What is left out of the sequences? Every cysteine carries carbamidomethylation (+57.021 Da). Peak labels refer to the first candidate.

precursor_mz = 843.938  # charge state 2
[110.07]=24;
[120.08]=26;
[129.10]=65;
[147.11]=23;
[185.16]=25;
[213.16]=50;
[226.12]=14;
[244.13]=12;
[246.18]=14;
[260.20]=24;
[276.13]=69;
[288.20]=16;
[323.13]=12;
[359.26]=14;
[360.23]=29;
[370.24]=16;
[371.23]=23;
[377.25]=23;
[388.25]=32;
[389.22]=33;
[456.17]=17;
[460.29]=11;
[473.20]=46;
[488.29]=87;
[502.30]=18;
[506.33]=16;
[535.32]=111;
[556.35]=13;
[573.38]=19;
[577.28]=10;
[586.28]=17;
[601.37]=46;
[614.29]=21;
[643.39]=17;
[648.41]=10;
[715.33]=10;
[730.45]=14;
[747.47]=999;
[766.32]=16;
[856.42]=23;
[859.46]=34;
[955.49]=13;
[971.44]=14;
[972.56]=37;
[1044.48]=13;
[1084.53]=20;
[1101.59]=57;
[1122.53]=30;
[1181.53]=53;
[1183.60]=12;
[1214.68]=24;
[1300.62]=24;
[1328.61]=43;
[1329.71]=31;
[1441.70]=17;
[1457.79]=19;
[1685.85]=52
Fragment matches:
110.07: imm(H)
120.08: imm(F)
129.10: y(1)-H2O
147.11: y(1)
246.18: y(2)
359.26: y(3)
360.23: internal FLV
456.17: b(4)-NH3
473.20: b(4)
506.33: y(4)
586.28: b(5)
643.39: y(5)
715.33: b(6)
859.46: y(7)
972.56: y(8)
1044.48: b(9)
1101.59: y(9)
1181.53: b(10)
1214.68: y(10)
1300.62: a(11)
1328.61: b(11)
1329.71: y(11)
1441.70: b(12)
1457.79: y(12)
Leading candidate: NDKDIELSEHFLVK 99%
Modifications: none | Molecular formula: C75H119N19O25 | Cleavages seen: 11 of 13 | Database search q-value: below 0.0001 | From protein: Myomesin 2 (Myom2, Q14BI5) | Taxon: Mus musculus | Order not shown by the fragments: N1-D2, S8-E9

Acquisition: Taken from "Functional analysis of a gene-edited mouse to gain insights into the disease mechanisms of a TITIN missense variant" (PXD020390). Sample source (organism): Mus musculus. Sample conditions: material: heart. Protease used: trypsin. The spectra were recorded on Q Exactive.